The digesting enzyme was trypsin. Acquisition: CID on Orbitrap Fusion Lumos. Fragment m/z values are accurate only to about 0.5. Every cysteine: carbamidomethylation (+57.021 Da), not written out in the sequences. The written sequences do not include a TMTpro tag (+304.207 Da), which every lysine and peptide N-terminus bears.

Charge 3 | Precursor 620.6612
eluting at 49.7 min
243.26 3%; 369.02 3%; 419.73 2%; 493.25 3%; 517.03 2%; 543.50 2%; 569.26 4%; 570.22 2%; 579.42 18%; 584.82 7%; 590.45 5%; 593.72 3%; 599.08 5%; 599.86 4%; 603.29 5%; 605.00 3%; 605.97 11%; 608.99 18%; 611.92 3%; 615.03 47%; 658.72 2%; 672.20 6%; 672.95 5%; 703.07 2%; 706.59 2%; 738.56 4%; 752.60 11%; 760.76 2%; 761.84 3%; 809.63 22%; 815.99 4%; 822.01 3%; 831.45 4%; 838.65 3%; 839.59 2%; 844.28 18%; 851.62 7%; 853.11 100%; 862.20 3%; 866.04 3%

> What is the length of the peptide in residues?
The peptide is 10 residues long.

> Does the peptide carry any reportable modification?
No reportable modification.

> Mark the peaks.
243.26	y2
579.42	b5++
615.03	precursor-H2O+++
752.60	b7++
809.63	b8++
838.65	b2
844.28	b9-H2O++
853.11	b9++

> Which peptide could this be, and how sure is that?
KTFTAWCNSH
Conf.: 99%
Next best: none